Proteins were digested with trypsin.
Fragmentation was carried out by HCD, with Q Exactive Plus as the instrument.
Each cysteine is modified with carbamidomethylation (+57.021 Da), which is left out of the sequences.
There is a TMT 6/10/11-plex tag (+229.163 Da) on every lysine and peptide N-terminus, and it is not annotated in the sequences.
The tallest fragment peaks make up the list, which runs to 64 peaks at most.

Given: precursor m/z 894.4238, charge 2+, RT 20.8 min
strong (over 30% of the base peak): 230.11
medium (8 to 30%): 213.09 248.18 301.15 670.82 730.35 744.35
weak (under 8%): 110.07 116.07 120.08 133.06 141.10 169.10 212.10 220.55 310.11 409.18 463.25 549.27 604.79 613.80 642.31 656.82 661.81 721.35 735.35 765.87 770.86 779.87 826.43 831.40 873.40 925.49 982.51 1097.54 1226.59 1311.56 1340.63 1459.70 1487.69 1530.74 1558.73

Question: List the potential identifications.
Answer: DGHVTSVGDEGGFAPN
ID confidence: confident
Competing matches: n/a

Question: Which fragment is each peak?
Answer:
110.07  imm. H
120.08  imm. F
133.06  y1
141.10  internal-AP-CO
169.10  internal-AP
212.10  y2-H2O
213.09  y2-NH3
230.11  y2
301.15  y3
549.27  b9^2
604.79  b10-H2O^2
613.80  b10^2
642.31  b11^2
661.81  b12-H2O^2
670.82  b12^2
735.35  b13-H2O^2
744.35  b13^2
770.86  b14-H2O^2
779.87  b14^2
826.43  b6
925.49  b7
982.51  b8
1097.54  b9
1226.59  b10
1340.63  b12
1459.70  a13
1487.69  b13
1530.74  a14
1558.73  b14

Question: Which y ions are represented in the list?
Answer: y1, y2 and y3.

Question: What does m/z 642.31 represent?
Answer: It is b11^2 at m/z 642.31: the first 11 residues (DGHVTSVGDEG), charge 2+.